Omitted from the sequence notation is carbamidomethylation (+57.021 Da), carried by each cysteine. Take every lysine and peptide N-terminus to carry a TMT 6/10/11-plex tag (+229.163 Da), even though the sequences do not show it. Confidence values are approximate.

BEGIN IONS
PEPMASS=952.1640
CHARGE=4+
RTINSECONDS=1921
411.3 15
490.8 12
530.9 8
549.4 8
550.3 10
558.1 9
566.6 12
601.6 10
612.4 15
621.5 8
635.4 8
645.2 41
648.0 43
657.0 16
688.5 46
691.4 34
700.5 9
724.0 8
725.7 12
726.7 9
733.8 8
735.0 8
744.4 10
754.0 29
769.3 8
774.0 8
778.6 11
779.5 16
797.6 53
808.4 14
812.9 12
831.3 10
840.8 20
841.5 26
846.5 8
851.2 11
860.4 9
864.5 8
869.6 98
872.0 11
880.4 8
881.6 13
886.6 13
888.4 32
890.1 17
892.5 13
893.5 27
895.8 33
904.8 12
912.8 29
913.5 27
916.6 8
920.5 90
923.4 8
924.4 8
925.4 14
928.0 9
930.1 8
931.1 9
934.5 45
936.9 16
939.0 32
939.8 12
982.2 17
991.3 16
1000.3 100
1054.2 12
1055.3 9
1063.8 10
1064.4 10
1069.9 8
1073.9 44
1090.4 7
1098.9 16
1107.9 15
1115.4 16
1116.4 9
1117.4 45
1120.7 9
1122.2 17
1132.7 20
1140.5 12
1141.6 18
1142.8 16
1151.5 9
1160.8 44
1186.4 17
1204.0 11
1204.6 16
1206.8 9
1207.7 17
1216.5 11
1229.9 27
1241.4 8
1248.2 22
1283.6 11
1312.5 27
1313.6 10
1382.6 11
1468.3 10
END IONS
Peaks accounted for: y18++ = 1000.3 | y15++ = 869.6 | y13++ = 797.6 | y11++ = 688.5 | y20++ = 1117.4 | y21++ = 1160.8 | y19++ = 1073.9 | y10++ = 645.2 | b16-H2O++ = 939.0 | b6 = 893.5 | b10 = 1312.5 | b5 = 779.5 | b4 = 612.4 | b8 = 1140.5 | y22++ = 1204.0 | b11-NH3 = 1382.6 | y9++ = 601.6 | b10 isotope = 1313.6 | y5 = 744.4 | y3 = 550.3 | precursor-H3PO4++++ = 928.0 | b9 = 1241.4 | b9++ = 621.5
What it could be: {"TPPSS(+79.97)NSCTASSSSFSSSGSSMSSSQNQHGSSK": 0.45, "T(+79.97)PPSSNSCTASSSSFSSSGSSMSSSQNQHGSSK": 0.20, "TPPS(+79.97)SNSCTASSSSFSSSGSSMSSSQNQHGSSK": 0.15, "TPPSSNS(+79.97)CTASSSSFSSSGSSMSSSQNQHGSSK": 0.10}
From protein: Mediator of RNA polymerase II transcription subunit 1 (MED1, Q15648)
Protein's organism: Homo sapiens

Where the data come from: The origin of the sample is Homo sapiens. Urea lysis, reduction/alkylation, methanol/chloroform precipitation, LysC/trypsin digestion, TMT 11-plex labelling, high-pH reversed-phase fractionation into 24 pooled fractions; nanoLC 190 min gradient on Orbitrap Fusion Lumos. The sample: run type: fraction series; strain: Jurkat; material: cells; health: T-cell acute lymphoblastic leukemia cell line; time: 4 hours; tmt channels: vehicle (DMSO) x3, ALV1 1 µM, ALV2 1 µM; fraction: 24. Protease used: trypsin. The mass spectrometer used was Orbitrap Fusion Lumos, with CID as the fragmentation method. Fragment tolerance: 0.5 m/z.